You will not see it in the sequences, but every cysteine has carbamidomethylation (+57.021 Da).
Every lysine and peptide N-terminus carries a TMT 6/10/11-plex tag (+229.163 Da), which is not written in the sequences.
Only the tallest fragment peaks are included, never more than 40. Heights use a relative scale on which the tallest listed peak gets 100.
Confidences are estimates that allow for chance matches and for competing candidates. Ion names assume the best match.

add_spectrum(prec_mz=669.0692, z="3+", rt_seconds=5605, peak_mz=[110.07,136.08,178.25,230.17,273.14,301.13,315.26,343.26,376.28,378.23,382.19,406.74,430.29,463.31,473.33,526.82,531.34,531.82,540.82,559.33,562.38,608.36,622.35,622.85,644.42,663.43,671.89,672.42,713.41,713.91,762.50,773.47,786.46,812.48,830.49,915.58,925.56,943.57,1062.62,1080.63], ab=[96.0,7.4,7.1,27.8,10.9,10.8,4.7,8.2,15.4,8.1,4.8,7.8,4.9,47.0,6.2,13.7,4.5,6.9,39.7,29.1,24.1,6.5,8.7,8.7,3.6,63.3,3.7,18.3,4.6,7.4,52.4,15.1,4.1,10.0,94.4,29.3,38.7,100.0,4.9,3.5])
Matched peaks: 376.28 y1, 463.31 y2, 562.38 y3, 663.43 y4, 762.50 y5, 925.56 y6, 1062.62 y7, 531.82 y7^2, 343.26 b1, 430.29 b2, 559.33 b3, 672.42 b4, 773.47 b5, 830.49 b6, 943.57 b7, 1080.63 b8, 540.82 b8^2, 622.35 b9^2, 671.89 b10^2, 608.36 y9-NH3^2, 812.48 b6-H2O, 713.41 b11-H2O^2, 315.26 a1, 531.34 a3, 644.42 a4, 915.58 a7, 273.14 internal HY-CO, 301.13 internal HY, 110.07 imm. H, 136.08 imm. Y, 230.17 tag ion, 622.85 b9^2+i, 713.91 b11-H2O^2+i
Suggested sequence: ISEITGLHYVTVSK
Confidence: 0.99
Chemical formula: C86[13C]8H155N19[15N]2O26; Mass error: +9.8 ppm; Share of listed intensity explained: 94%; Protein match: Transcriptional regulator, Crp/Fnr family (Dhaf_0687, B8FVW5); Observed mass: 2004.186 Da

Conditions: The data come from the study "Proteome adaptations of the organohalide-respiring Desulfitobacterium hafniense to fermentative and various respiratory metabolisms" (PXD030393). Species sampled: Desulfitobacterium hafniense DCB-2. Sample conditions: strain: DCB-2; material: cells; extract: OFF-Gel peptide fraction; fraction: 09. Protein digestion was performed with trypsin. Precursors were fragmented using HCD; instrument: Orbitrap Fusion Lumos.